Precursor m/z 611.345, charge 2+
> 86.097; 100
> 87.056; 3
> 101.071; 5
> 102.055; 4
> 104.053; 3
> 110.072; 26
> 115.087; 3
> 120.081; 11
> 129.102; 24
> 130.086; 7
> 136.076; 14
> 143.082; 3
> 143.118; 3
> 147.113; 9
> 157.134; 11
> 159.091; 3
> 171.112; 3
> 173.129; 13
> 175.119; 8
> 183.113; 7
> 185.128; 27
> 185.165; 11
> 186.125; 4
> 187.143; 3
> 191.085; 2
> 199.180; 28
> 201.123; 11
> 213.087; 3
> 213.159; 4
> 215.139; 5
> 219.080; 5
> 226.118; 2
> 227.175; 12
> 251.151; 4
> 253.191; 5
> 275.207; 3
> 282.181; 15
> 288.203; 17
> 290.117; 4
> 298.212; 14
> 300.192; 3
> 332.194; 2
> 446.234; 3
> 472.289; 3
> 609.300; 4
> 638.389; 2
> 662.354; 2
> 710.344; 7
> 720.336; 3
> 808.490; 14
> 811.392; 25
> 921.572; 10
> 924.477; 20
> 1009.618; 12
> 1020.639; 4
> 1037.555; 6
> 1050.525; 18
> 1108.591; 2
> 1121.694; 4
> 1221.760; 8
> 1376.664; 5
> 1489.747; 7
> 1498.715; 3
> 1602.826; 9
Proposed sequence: IAILTTYNGQK (near certain, 99%)
Modified residues: none | Calculated monoisotopic mass: 1220.6765 Da | Bond coverage: 9 of 10 | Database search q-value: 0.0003 | Protein match: RNA helicase aquarius (NEMVEDRAFT_v1g172247, A7SMW5) | Protein's organism: Nematostella vectensis
Peak assignments:
147.113 → y(1)
332.194 → y(3)
446.234 → y(4)
609.300 → y(5)
710.344 → y(6)
811.392 → y(7)
924.477 → y(8)
1037.555 → y(9)
1108.591 → y(10)
185.128 → b(2)
298.212 → b(3)
129.102 → y(1)-H2O
130.086 → y(1)-NH3
157.134 → a(2)
187.143 → LT-CO internal
199.180 → IL-CO internal
215.139 → LT internal
227.175 → IL internal
86.097 → L/I immonium
87.056 → N immonium
101.071 → Q immonium
136.076 → Y immonium

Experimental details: Biological source: Nematostella vectensis. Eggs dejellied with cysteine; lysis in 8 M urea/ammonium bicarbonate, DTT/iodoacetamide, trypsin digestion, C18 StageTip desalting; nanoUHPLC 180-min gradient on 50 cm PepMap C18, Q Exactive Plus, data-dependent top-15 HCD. The peptides come from proteins digested with trypsin. The peak lists were processed by MaxQuant, which moves fragments of known charge to their 1+ m/z.